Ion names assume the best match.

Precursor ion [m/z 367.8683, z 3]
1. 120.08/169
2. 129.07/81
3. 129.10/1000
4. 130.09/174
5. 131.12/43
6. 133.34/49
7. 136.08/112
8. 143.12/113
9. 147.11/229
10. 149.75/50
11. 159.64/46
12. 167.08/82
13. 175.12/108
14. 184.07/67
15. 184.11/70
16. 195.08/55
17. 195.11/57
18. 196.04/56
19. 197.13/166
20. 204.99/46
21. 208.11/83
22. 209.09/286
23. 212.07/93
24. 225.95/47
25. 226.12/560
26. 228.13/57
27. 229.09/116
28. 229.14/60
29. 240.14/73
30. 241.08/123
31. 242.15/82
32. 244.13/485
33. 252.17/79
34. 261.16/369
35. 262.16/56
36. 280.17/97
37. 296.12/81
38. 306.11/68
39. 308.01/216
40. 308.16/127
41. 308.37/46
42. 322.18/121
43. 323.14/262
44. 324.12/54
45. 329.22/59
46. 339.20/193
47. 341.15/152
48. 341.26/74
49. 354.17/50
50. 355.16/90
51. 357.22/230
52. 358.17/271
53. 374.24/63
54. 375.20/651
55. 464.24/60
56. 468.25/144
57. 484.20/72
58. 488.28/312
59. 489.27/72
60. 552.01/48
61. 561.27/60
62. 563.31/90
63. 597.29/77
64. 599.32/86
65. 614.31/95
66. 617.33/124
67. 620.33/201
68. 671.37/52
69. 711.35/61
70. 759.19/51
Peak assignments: y1 (147.11), y2 (261.16), y3 (375.20), y4 (488.28), y5 (617.33), b2 (244.13), b3 (357.22), b5 (614.31), y1-H2O (129.10), y1-NH3 (130.09), y3-NH3 (358.17), y5-H2O (599.32), b2-H2O (226.12), b3-H2O (339.20), b4-NH3 (468.25), b5-NH3 (597.29), a3 (329.22), internal-IN (228.13), internal-NN (229.09), internal-IQ (242.15)
Peptide call: DKIQEINNK (high, 99%)
Modified residues: none; Calculated monoisotopic mass: 1100.5826 Da; Error: +0.4 ppm; Bond coverage: 7 of 8; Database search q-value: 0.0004; Protein: Laminin subunit alpha-4 (LAMA4, Q16363); Taxon: Homo sapiens; Residues the ladder does not order: D1-K2

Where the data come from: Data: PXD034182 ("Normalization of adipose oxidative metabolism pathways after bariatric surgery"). The sample comes from Homo sapiens. Conditions of this sample: material: subcutaneous abdominal adipose tissue; clinical group: morbid obesity; time: baseline (at surgery). Proteolysis was carried out with trypsin. These are HCD spectra acquired on Q Exactive HF.